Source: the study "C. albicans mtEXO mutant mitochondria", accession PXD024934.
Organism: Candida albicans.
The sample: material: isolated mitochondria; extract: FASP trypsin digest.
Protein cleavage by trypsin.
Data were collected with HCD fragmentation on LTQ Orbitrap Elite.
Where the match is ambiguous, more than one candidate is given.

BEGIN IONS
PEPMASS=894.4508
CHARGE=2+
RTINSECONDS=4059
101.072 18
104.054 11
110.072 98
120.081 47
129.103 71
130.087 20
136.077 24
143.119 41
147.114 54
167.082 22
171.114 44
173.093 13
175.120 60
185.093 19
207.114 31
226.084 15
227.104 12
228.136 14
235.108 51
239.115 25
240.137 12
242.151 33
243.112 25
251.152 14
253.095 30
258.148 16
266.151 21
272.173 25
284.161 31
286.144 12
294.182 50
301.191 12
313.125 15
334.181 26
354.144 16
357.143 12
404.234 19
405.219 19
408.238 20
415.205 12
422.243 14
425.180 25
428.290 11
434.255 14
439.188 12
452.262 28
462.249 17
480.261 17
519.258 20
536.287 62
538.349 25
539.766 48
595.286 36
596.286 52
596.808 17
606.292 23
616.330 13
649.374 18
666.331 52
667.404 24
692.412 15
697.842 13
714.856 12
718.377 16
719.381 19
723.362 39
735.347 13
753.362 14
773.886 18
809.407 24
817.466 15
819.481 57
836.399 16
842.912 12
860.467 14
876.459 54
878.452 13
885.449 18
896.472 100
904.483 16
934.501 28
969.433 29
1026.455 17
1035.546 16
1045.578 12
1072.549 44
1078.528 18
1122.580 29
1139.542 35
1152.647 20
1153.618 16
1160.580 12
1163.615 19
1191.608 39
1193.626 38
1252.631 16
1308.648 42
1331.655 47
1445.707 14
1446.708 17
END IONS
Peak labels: 147.11 y1, 294.18 y2, 422.24 y3, 536.29 y4, 649.37 y5, 819.48 y7, 934.50 y8, 1035.55 y9, 1122.58 y10, 1193.63 y11, 1308.65 y12, 1445.71 y13, 723.36 y13^2+, 773.89 y14^2+, 809.41 y15^2+, 171.11 b2, 242.15 b3, 480.26 b5, 595.29 b6, 666.33 b7, 753.36 b8, 969.43 b10, 1026.46 b11, 1139.54 b12, 1252.63 b13, 129.10 y1-18, 130.09 y1-17, 404.23 y3-18, 405.22 y3-17, 519.26 y4-17, 714.86 y13-17^2+, 462.25 b5-18, 735.35 b8-18, 836.40 b9-18, 143.12 a2, 452.26 a5, 885.45 prec-18^2+, 173.09 internal AT, 228.14 internal IN, 239.12 internal TH, 243.11 internal NQ, 253.10 internal HD, 286.14 internal N[+0.9840]GL, 354.14 internal THD, 425.18 internal ATHD, 101.07 Q immonium, 110.07 H immonium, 120.08 F immonium, 1446.71 y13 13C
Best candidate: AVATHDASTN[+0.9840]GLINQFK
Est. probability: 99%
Elemental formula: C77H122N22O27; Intensity explained: 54%; Backbone bonds with an ion: 15 of 16; Organism: Candida albicans; Residues whose order the peaks leave open: A1-V2